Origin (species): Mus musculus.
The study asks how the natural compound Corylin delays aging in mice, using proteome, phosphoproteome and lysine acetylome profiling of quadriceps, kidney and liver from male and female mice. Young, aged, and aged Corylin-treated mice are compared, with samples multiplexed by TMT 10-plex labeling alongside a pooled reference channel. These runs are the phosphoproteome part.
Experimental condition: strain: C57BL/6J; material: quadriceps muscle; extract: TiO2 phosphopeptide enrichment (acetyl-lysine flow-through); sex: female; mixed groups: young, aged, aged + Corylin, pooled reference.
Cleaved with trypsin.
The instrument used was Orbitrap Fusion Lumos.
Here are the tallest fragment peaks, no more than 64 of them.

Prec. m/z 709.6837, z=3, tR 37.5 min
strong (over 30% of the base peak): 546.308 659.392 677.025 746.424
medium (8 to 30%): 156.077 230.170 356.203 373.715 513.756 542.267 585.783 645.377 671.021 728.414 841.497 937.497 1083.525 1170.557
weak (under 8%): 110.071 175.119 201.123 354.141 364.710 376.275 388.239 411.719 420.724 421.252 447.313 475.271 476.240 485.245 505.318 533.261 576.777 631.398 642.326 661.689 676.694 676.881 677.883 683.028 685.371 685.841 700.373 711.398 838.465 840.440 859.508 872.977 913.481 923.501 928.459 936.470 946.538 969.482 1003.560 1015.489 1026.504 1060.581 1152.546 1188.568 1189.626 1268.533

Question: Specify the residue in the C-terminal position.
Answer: The residue is histidine (H).

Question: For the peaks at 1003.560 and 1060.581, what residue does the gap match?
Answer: For a gap of 57.021, the match is glycine (G), with residue mass 57.021.

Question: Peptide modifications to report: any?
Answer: Yes. On the peptide: a TMT 6/10/11-plex tag on the N-terminus, a TMT 6/10/11-plex tag on K13 and phosphorylation on S14.

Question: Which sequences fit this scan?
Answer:
1) (tmt)-SASALSISGGEEK(tmt)S(ph)EH (secure)

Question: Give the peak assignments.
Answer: 156.077: y1 +H | 1268.533: y9 | 388.239: b2 +(tmt)-SA | 475.271: b3 +S | 546.308: b4 +A | 659.392: b5 +L | 746.424: b6 +S | 859.508: b7 +I | 946.538: b8 +S | 1003.560: b9 +G | 1060.581: b10 +G | 1189.626: b11 +E | 838.465: b13^2 +EK(tmt) | 354.141: y3-H3PO4 | 711.398: y4-H3PO4 | 356.203: y4-H3PO4^2 | 840.440: y5-H3PO4 | 420.724: y5-H3PO4^2 | 969.482: y6-H3PO4 | 485.245: y6-H3PO4^2 | 1026.504: y7-H3PO4 | 513.756: y7-H3PO4^2 | 1083.525: y8-H3PO4 | 542.267: y8-H3PO4^2 | 1170.557: y9-H3PO4 | 585.783: y9-H3PO4^2 | 642.326: y10-H3PO4^2 | 685.841: y11-H3PO4^2 | 728.414: b6-H2O | 841.497: b7-H2O | 872.977: b14-H3PO4^2 | 937.497: b15-H3PO4^2 | 631.398: a5 | 677.025: precursor-H3PO4^3 | 201.123: int(LS) | 110.071: imm H | 230.170: cleaved tag

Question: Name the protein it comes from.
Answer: Nebulin (Neb, A0A571BF58), residues 7392 to 7407; the same sequence is also encoded elsewhere (other genes: 1).

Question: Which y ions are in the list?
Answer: y1 and y9.